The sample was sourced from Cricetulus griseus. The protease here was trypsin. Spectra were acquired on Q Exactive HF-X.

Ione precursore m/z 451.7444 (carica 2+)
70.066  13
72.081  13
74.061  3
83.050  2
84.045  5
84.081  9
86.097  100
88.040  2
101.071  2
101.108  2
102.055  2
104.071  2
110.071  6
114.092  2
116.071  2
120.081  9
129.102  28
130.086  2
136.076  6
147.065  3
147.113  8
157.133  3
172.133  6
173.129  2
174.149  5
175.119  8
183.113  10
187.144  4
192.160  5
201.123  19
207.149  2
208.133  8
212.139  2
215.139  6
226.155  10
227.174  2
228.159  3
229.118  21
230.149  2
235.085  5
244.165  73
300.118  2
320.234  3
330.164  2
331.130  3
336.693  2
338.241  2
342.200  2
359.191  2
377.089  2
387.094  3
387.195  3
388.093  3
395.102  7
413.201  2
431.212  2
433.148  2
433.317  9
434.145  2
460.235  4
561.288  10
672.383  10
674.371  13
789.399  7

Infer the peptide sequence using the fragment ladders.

The uncharged mass of the precursor at m/z 451.7444 (2+) is 901.474 Da.

y ions, from the C-terminus, starting at water plus a proton (19.018):
y1 147.113: +128.095 = K
y2 244.165: +97.052 = P
y3 359.191: +115.026 = D
y4 460.235: +101.044 = T
y5 561.288: +101.053 = T
y6 674.371: +113.083 = L/I
y7 789.399: +115.028 = maybe D
From the last y ion to the intact peptide (MH+): 113.08 = L/I

For the b series, read from the N-terminus and start from a proton (1.007):
b2 229.118: +228.111 = a gap that may be D + L/I, or E + V, or M + P (this step gives no order)
b3 342.200: +113.082 = L/I

Partial sequence: L(115.028 Da)LTTDPK. L is written for L/I.

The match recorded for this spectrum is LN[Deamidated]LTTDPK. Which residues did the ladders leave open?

115.028: N[Deamidated], 115.027 by calculation
Total: 901.476 Da calculated, 901.474 Da from the precursor.

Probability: 99%
Peak identities:
  86.097 Imm-L/I
  244.165 y2
  129.102 y1-18
  229.118 b2
  201.123 a2
  70.066 Imm-P
  674.371 y6
  561.288 y5
  226.155 y2-18
  84.081 Imm-K-17
  147.113 y1
  789.399 y7
  215.139 int LT
  460.235 y4
  187.144 int LT-28
  74.061 Imm-T
  330.164 int N[Deamidated]LT
  431.212 int N[Deamidated]LTT
  130.086 y1-17
  101.108 Imm-K
  88.040 Imm-D
  342.200 b3
  359.191 y3